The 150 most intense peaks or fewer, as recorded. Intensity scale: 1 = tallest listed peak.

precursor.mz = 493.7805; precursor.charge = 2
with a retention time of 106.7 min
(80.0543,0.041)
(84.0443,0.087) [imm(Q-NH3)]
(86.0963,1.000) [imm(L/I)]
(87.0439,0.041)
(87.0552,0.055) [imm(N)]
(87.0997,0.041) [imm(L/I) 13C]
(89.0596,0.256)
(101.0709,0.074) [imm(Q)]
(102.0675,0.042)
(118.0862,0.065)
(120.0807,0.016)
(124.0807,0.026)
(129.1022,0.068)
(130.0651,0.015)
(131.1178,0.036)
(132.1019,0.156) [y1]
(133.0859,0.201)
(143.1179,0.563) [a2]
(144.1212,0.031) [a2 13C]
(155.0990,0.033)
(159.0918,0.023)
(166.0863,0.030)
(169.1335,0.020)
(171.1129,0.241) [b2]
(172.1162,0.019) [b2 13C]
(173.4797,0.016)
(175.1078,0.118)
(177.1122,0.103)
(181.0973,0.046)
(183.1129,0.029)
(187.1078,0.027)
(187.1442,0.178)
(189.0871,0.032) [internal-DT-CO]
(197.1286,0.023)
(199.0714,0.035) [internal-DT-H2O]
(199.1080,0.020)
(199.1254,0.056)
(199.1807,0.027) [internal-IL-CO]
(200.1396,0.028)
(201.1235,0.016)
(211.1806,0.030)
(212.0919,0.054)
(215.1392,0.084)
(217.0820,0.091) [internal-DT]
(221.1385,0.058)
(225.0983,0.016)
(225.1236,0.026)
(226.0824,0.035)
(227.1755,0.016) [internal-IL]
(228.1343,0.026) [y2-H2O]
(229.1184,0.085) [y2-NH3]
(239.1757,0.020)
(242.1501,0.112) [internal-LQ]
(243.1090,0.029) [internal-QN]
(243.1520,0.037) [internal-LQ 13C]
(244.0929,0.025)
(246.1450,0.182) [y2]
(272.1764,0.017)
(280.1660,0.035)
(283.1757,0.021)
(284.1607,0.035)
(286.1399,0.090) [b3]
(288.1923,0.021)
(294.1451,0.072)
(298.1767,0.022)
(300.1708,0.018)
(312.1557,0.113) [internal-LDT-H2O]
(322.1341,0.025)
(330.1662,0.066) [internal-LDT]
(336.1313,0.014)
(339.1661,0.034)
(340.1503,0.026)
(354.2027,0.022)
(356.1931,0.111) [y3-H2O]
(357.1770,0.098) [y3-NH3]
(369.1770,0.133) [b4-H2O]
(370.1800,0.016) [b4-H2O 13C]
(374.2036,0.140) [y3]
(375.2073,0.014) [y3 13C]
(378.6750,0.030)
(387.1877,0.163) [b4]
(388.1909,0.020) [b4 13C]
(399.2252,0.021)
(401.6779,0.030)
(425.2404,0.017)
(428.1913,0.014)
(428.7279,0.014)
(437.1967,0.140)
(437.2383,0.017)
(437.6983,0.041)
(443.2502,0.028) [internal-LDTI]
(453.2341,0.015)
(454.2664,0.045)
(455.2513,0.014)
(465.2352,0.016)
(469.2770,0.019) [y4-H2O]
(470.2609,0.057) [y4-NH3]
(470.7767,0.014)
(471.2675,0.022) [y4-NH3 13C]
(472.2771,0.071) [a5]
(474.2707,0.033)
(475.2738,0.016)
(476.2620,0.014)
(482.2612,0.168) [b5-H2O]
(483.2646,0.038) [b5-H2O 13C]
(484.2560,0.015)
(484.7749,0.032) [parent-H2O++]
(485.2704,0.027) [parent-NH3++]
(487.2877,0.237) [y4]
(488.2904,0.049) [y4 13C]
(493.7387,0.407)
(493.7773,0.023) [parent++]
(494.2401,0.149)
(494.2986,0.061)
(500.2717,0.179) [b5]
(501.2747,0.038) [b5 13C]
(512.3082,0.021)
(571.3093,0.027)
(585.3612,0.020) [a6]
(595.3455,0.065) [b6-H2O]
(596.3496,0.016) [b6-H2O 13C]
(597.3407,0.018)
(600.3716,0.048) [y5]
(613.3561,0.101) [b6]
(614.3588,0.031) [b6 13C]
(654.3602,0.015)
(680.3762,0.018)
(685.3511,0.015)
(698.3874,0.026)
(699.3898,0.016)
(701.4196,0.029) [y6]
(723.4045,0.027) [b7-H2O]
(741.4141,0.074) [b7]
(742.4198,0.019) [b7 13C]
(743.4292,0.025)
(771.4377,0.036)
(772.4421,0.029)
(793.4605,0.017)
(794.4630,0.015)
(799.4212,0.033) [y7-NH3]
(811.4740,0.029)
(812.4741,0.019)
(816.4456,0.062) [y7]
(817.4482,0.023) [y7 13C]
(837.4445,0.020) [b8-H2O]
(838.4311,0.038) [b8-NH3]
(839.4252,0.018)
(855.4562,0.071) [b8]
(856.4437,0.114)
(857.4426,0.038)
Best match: GLDTILQNL, 0.99
Modifications: none; Elemental formula: C43H75N11O15; Monoisotopic mass: 985.5444 Da; Precursor mass error: +2.1 ppm; Explained intensity: 59%; Cleavages seen: 7 of 8; Protein: Zinc finger MYM-type protein 1 (ZMYM1, Q5SVZ6); Location: 971-979; Protein's organism: Homo sapiens; Neutral mass: 985.546 Da
Probably co-isolated: TLPTVWLGV, charge 2, m/z 493.29; its peaks: y1 118.0862, y2 175.1078, b2 215.1392, y3 288.1923, y4 474.2707, b5 512.3082, b6 698.3874, y7 771.4377, b7 811.4740

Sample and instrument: Material from Homo sapiens was analysed. The sample: run type: fraction series; strain: SK-N-MC expressing HLA-A*02:01; material: cells; health: Ewing sarcoma; treatment: interferon gamma; dose: 100 IU/mL; time: 24 h; extract: HLA class I peptides (bb7.2 immunoprecipitation); fraction: 7. These peptides were analyzed without prior protease digestion. Fragmentation by HCD; spectra measured on Orbitrap Fusion.